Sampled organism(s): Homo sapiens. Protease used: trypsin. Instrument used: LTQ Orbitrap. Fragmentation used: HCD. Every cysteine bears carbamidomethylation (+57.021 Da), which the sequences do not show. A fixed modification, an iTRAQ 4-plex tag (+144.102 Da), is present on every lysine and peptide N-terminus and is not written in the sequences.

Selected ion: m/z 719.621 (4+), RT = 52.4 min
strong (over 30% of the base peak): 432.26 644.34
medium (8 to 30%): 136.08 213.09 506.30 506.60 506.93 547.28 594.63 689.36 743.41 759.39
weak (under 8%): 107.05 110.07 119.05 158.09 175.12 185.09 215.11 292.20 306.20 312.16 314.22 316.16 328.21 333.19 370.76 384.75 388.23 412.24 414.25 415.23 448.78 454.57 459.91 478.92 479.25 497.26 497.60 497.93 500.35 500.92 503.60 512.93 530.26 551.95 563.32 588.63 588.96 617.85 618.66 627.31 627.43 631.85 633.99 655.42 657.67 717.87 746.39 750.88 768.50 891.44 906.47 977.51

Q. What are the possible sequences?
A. KTHIQDNHDGTYTVAYVPDVTGR
Assignment confidence: 0.99

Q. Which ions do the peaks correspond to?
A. 110.07 = imm. H, 136.08 = imm. Y, 158.09 = y1-NH3, 175.12 = y1, 185.09 = internal PD-CO, 213.09 = internal PD, 215.11 = y2-NH3, 312.16 = internal VPD, 316.16 = y3-NH3, 328.21 = b3++, 333.19 = y3, 384.75 = b4++, 414.25 = y4-H2O, 415.23 = y4-NH3, 432.26 = y4, 448.78 = b5++, 459.91 = b9+++, 478.92 = b10+++, 479.25 = b10+++ isotope, 500.35 = b2-H2O, 506.30 = b6++, 530.26 = y5-NH3, 547.28 = y5, 563.32 = b7++, 627.31 = y6-NH3, 627.43 = a3, 631.85 = b8++, 644.34 = y6, 655.42 = b3, 689.36 = b9++, 717.87 = b10++, 743.41 = y7, 759.39 = b11-H2O++, 768.50 = b4, 891.44 = b13-H2O++, 906.47 = y8, 977.51 = y9

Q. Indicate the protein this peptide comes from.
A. Filamin-A (FLNA, P21333), residues 1593 to 1615.